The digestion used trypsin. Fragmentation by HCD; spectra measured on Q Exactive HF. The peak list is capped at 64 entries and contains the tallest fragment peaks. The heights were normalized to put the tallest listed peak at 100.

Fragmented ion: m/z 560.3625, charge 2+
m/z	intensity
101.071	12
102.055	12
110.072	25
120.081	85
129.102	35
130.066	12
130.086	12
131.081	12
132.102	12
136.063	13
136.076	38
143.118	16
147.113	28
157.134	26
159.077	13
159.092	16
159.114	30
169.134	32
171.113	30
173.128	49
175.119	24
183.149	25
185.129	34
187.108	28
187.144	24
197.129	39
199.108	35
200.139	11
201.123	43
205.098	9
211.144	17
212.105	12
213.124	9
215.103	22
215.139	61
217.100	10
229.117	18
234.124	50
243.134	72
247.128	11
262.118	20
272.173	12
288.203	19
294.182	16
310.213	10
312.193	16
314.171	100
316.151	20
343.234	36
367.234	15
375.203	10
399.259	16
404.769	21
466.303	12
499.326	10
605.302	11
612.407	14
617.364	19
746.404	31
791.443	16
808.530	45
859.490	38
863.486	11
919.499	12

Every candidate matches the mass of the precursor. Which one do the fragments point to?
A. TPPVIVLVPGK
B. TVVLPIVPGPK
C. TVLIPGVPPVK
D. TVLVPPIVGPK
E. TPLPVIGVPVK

E fits best. Ion matches (b and y): 3 for A, 2 for B, 3 for C, 2 for D and 8 for E.

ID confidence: 0.99
Peak labels:
y1	147.113
y3	343.234
y5	499.326
y6	612.407
y8	808.530
y8^2	404.769
b2	199.108
b3	312.193
y1-H2O	129.102
y1-NH3	130.086
b3-H2O	294.182
a2	171.113